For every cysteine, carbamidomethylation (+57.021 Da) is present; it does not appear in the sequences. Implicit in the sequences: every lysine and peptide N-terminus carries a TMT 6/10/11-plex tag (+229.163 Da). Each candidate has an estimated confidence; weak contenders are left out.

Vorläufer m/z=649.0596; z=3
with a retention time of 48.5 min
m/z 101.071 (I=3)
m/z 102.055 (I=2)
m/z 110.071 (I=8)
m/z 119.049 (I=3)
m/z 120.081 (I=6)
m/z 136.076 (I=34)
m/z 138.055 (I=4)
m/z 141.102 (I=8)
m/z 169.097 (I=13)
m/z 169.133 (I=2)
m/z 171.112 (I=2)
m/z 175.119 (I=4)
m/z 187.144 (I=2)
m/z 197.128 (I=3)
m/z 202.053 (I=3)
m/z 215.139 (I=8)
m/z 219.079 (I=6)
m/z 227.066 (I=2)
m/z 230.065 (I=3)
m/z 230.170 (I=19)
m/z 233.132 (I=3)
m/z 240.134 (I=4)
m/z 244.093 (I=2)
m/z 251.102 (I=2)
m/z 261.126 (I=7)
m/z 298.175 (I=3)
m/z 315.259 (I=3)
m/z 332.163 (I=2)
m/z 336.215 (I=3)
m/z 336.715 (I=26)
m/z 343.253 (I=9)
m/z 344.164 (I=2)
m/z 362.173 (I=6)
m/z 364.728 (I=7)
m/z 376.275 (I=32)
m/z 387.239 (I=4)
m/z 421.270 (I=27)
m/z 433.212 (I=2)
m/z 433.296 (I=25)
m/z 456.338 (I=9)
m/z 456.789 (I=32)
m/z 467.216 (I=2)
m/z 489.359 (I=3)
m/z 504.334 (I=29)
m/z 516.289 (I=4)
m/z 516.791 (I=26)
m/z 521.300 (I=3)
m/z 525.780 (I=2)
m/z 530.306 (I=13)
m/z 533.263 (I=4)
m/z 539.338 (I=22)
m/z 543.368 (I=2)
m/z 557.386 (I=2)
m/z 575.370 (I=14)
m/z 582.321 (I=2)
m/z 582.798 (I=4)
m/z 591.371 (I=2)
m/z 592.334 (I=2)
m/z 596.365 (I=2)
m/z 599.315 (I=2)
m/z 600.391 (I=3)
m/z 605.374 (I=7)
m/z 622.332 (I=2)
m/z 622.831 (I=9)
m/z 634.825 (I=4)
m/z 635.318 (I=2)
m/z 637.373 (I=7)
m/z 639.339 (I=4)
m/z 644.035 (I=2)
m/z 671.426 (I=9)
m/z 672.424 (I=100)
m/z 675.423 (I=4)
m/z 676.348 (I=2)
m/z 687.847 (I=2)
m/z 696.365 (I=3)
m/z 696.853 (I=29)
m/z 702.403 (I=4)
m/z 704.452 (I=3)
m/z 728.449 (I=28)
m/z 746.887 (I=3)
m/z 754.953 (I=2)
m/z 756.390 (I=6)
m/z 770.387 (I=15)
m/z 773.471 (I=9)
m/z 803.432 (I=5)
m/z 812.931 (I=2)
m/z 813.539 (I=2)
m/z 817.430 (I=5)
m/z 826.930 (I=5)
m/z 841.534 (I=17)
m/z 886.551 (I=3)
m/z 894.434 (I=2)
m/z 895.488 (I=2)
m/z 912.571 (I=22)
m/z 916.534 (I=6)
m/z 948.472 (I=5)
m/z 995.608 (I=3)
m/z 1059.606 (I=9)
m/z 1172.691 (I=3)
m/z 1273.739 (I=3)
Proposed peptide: LISGAGLAM[+15.9949]LTPAAGK
Certainty: 0.50
Alternative assignments: LLSGAGLAM[+15.9949]LTPAAGK (confidence 0.50)
Observed mass: 1944.157 Da
Ion assignments (best match): 141.102 [int PA-CO] | 169.097 [int PA] | 171.112 [int GL] | 187.144 [int LT-CO] | 197.128 [int LT-H2O] | 215.139 [int LT] | 219.079 [int AM[+15.9949]] | 230.170 [tag ion] | 233.132 [int M[+15.9949]L-CO] | 240.134 [int PAA] | 261.126 [int M[+15.9949]L] | 315.259 [a_1] | 332.163 [int LAM[+15.9949]] | 336.715 [y_5++] | 343.253 [b_1] | 344.164 [int M[+15.9949]LT-H2O] | 362.173 [int M[+15.9949]LT] | 376.275 [y_1] | 387.239 [y_6++] | 433.212 [int AM[+15.9949]LT] | 433.296 [y_2] | 456.338 [b_2] | 504.334 [y_3] | 543.368 [b_3] | 575.370 [y_4] | 600.391 [b_4] | 671.426 [b_5] | 672.424 [y_5] | 728.449 [b_6] | 773.471 [y_6] | 813.539 [a_7] | 841.534 [b_7] | 886.551 [y_7] | 912.571 [b_8] | 995.608 [b_9-CH4SO] | 1059.606 [b_9] | 1172.691 [b_10] | 1273.739 [b_11]

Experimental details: In terms of species, the sample is from Oceanidesulfovibrio marinus. Sample conditions: run type: fraction series; strain: CS1; material: cells. Enzyme used for proteolysis: trypsin. The measurements used Q Exactive Plus as the mass spectrometer and HCD for fragmentation.